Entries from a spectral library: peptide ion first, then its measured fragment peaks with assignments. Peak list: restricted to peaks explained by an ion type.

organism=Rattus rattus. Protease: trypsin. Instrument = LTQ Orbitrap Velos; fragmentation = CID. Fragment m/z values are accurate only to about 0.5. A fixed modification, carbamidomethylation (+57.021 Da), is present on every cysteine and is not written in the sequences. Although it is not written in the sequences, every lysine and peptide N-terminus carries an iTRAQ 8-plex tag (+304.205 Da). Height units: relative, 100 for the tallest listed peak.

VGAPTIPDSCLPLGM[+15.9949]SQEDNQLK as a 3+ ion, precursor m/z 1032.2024
{843.58, 100} b6
{840.72, 73} y12(2+)
{1415.72, 61} b11
{1126.82, 55} y17(2+)
{1416.71, 43} b11+i
{844.58, 34} b6+i
{451.34, 29} y1
{1265.75, 24} y8
{1322.85, 20} b22(2+)
{532.32, 19} b3
{1266.78, 18} y8+i
{921.60, 17} y5
{1679.77, 16} y12
{825.60, 15} b6-18
{564.40, 15} y2
{897.16, 15} y13(2+)
{1050.63, 15} y6
{806.56, 14} y4
{1680.76, 14} y12+i
{1625.79, 13} b13
{1282.44, 11} y20(2+)
{1302.61, 10} b10
{735.60, 10} y10(2+)
{404.31, 9} b1
{1469.67, 8} y10
{1626.80, 8} b13+i
{730.47, 8} b5
{1055.58, 8} b8
{1051.62, 6} y6+i
{1117.72, 6} y17-18(2+)
{533.29, 6} b3+i
{815.60, 6} a6
{461.30, 5} b2
{1470.68, 5} y10+i
{1178.67, 5} y7
{1346.31, 5} y22(2+)
{1303.62, 5} b10+i
{1313.92, 5} b22-18(2+)
{712.57, 5} b5-18
{826.61, 5} b6-18+i
{452.40, 5} y1+i
Posterior probability: 99%

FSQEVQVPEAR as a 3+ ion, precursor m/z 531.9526
{472.27, 100} y4
{561.82, 85} b7(2+)
{699.42, 77} y6
{448.28, 53} b5(2+)
{796.48, 50} b4
{571.32, 40} y5
{398.74, 25} b4(2+)
{452.32, 20} b1
{1023.59, 15} b6
{895.64, 9} b5
{236.65, 9} y4(2+)
{667.50, 7} b3
{700.41, 7} y6+i
{572.31, 7} y5+i
{1122.69, 6} b7
{798.52, 6} y7
{473.33, 6} y4+i
{246.20, 5} y2
{539.41, 4} b2
{797.55, 3} b4+i
{357.28, 2} y3-18
Posterior probability: 99%